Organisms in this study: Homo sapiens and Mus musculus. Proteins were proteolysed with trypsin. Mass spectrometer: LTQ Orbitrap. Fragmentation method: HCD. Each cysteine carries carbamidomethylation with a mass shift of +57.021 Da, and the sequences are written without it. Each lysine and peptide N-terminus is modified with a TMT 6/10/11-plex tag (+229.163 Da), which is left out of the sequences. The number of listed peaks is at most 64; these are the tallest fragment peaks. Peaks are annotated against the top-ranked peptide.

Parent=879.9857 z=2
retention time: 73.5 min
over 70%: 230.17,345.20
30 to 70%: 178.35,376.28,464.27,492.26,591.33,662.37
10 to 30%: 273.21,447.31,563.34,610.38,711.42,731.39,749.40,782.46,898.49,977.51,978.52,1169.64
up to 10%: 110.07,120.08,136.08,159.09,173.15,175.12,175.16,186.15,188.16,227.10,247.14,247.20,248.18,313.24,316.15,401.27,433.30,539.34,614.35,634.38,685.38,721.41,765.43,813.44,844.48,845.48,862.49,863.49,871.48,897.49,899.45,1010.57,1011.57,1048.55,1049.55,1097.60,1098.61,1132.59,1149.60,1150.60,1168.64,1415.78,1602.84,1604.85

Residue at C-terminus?
Lysine, symbol K.

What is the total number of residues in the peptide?
It contains 12 residues.

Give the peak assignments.
230.17 (whole tag) | 345.20 (b1) | 492.26 (b2) | 376.28 (y1) | 591.33 (b3) | 464.27 (a2) | 662.37 (b4) | 447.31 (y2) | 978.52 (b7 isotope) | 749.40 (b5) | 977.51 (b7) | 563.34 (a3) | 782.46 (y5) | 610.38 (y3) | 731.39 (b5-H2O) | 711.42 (y4) | 897.49 (y6) | 136.08 (imm(Y)) | 721.41 (a5) | 845.48 (b6-H2O isotope) | 1048.55 (b8) | 844.48 (b6-H2O) | 120.08 (imm(F)) | 765.43 (y5-NH3) | 1097.60 (y8) | 1168.64 (y9) | 1011.57 (y7 isotope) | 634.38 (a4) | 1149.60 (b9) | 247.14 (int(FV)) | 1010.57 (y7) | 862.49 (b6) | 316.15 (int(SID)) | 871.48 (precursor-NH3++)

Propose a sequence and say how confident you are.
DFVASIDATYAK [very high]

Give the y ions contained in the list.
y1, y2, y3, y4, y5, y6, y7, y8 and y9.

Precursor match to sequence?
The calculated m/z comes out at 879.9875, for an error of -2.1 ppm.

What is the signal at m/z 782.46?
The peak at m/z 782.46 is y5: the last 5 residues (ATYAK), charge 1+.